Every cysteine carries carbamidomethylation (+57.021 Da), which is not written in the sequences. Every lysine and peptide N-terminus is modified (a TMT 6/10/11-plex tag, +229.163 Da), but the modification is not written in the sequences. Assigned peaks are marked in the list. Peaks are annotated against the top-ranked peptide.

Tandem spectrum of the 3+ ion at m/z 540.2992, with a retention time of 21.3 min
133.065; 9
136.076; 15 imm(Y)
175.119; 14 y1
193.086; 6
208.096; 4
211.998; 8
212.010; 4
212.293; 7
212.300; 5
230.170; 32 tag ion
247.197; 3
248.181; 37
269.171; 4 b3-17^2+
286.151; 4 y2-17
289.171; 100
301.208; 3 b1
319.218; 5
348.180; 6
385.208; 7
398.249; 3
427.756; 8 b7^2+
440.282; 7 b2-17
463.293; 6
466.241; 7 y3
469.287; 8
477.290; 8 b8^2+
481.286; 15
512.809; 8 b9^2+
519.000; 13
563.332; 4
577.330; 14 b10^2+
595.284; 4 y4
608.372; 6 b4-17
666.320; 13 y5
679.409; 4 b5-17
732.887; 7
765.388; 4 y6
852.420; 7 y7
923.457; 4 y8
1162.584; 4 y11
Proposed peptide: ARPAAASVAEYQR (0.99)
PTMs: only the fixed ones; Chemical formula: C67[13C]4H116N21[15N]O21; Theoretical neutral mass: 1617.8790 Da; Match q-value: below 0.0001; Organism: Synechococcus elongatus; Order not fixed by the main ion series: P3-A5, Y11-Q12

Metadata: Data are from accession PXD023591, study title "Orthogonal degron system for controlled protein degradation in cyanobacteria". In terms of species, the sample is from Synechococcus elongatus PCC 7942 = FACHB-805. Sample conditions: strain: PCC 7942; method: TMT labelling, nanoLC-MS/MS Q Exactive HF-X, HCD DDA; mixed conditions: uninduced, 2 h induced, 4 h induced degron system (3 replicates each). enzyme=trypsin.